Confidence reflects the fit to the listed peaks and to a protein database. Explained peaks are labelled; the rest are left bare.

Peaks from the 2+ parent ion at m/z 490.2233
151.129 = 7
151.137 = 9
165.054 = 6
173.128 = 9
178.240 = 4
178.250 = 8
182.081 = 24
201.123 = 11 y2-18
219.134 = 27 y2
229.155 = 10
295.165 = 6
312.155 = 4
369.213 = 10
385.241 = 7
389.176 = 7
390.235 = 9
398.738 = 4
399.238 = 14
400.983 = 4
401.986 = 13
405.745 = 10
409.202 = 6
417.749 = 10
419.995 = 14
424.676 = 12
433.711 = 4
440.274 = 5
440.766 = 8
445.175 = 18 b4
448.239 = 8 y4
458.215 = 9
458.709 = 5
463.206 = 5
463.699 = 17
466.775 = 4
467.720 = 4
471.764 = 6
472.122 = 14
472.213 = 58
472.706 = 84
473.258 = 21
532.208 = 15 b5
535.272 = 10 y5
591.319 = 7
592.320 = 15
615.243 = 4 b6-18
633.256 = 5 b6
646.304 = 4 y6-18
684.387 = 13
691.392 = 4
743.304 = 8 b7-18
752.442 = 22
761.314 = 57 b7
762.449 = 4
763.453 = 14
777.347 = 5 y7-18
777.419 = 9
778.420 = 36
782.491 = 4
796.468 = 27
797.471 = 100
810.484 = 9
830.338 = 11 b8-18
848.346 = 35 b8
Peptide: SPMESTQSL (prob. 0.99)
PTMs: none
Monoisotopic mass: 978.4328 Da
Mass error: -0.8 ppm
Matched intensity: 23%
Cleavages seen: 5 of 8
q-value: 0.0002
Protein: Rab11 family-interacting protein 4 (RAB11FIP4, Q86YS3)
Location: 157-165

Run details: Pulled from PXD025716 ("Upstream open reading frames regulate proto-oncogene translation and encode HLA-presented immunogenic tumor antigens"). Sample: Homo sapiens. Sample details: material: CD34-enriched hematopoietic progenitor cells from mobilized blood; clinical group: benign (no hematological malignancy); extract: HLA class I peptides (W6/32 immunoaffinity); method: nano-LC-MS/MS, Orbitrap Fusion Lumos, CID, positive. The experiment did not involve protease digestion of the sample. Ion dissociation was performed by CID.